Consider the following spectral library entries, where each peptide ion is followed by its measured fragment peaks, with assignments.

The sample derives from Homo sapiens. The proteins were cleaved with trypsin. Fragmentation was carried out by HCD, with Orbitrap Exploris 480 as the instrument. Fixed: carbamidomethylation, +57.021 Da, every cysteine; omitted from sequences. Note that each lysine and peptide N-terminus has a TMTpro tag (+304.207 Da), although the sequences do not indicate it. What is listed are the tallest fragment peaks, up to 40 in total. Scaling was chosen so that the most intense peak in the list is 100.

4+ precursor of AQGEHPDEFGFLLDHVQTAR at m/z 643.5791
110.071 ; intensité 100 "imm(H)" | 120.081 ; intensité 32 "imm(F)" | 136.076 ; intensité 47 | 156.151 ; intensité 10 | 175.119 ; intensité 13 "y1" | 213.087 ; intensité 10 "int(PD)"
230.170 ; intensité 14 | 305.215 ; intensité 9 "intact tag" | 323.225 ; intensité 13 | 342.130 ; intensité 10 "int(PDE)" | 349.241 ; intensité 12 | 376.252 ; intensité 6 "b1"
414.220 ; intensité 7 "b5++" | 418.299 ; intensité 20 | 451.320 ; intensité 27 | 475.262 ; intensité 17 "y4" | 479.767 ; intensité 6 | 520.260 ; intensité 7 "b7++"
530.379 ; intensité 7 | 531.383 ; intensité 39 | 561.332 ; intensité 7 "b3" | 574.331 ; intensité 19 "y5" | 580.363 ; intensité 20 | 584.782 ; intensité 10 "b8++"
604.399 ; intensité 8 | 645.426 ; intensité 18 | 651.835 ; intensité 37 | 662.380 ; intensité 9 "a4" | 686.827 ; intensité 19 "b10++" | 690.375 ; intensité 25 "b4"
693.447 ; intensité 15 | 708.377 ; intensité 12 | 711.390 ; intensité 21 "y6" | 746.363 ; intensité 8 | 760.361 ; intensité 7 "b11++" | 772.898 ; intensité 11
801.408 ; intensité 24 | 826.417 ; intensité 16 "y7" | 939.501 ; intensité 12 "y8" | 1132.614 ; intensité 8
Estimated probability: 99%

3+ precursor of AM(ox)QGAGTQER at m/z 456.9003
110.071 ; intensité 10 | 112.087 ; intensité 6 "imm(R-NH3)" | 115.087 ; intensité 3 | 116.071 ; intensité 3 | 136.062 ; intensité 6 | 158.092 ; intensité 10 "y1-NH3"
173.149 ; intensité 9 | 175.119 ; intensité 46 "y1" | 230.170 ; intensité 88 | 238.661 ; intensité 5 | 262.147 ; intensité 5 | 273.119 ; intensité 4
276.216 ; intensité 4 | 277.224 ; intensité 4 | 305.214 ; intensité 18 "intact tag" | 322.241 ; intensité 3 | 361.183 ; intensité 3 | 376.251 ; intensité 18 "b1"
378.266 ; intensité 3 | 406.262 ; intensité 3 | 411.729 ; intensité 4 | 416.236 ; intensité 3 | 418.203 ; intensité 12 | 424.736 ; intensité 5
425.241 ; intensité 100 | 449.728 ; intensité 3 | 502.225 ; intensité 7 | 523.287 ; intensité 3 "b2" | 590.289 ; intensité 7 "y5" | 620.313 ; intensité 3
661.325 ; intensité 4 "y6" | 675.365 ; intensité 8 | 677.332 ; intensité 6 | 692.348 ; intensité 26 | 694.356 ; intensité 42 | 718.347 ; intensité 3 "y7"
720.345 ; intensité 5 | 723.353 ; intensité 3 | 756.345 ; intensité 5 | 758.354 ; intensité 6
Estimated probability: 99%